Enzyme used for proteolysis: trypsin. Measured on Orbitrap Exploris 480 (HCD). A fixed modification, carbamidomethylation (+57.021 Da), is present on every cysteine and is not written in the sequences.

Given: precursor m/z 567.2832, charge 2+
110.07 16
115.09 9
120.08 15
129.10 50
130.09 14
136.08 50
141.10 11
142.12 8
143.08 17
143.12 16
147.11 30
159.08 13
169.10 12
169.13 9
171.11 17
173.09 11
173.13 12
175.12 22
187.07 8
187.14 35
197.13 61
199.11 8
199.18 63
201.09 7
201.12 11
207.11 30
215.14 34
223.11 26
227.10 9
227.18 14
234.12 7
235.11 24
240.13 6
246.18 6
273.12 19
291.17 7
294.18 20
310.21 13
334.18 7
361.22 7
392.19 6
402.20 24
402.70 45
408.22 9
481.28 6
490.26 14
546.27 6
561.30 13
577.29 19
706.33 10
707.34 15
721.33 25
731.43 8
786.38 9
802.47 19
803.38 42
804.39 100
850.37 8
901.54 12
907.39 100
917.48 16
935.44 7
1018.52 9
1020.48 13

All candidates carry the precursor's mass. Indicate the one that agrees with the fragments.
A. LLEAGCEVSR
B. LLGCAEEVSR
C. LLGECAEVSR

C
Matching the b and y ions to the spectrum gives 6 for A, 7 for B and 9 for C.

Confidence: confident
Peak annotations:
  175.12 y(1)
  361.22 y(3)
  490.26 y(4)
  561.30 y(5)
  721.33 y(6)
  850.37 y(7)
  907.39 y(8)
  1020.48 y(9)
  227.18 b(2)
  199.18 a(2)
Looks chimeric with: ITLPEGTQSGK/2 at m/z 565.81, with y(1) 147.11, b(2) 215.14, y(3) 291.17, y(6) 577.29, y(7) 706.33, y(8) 803.38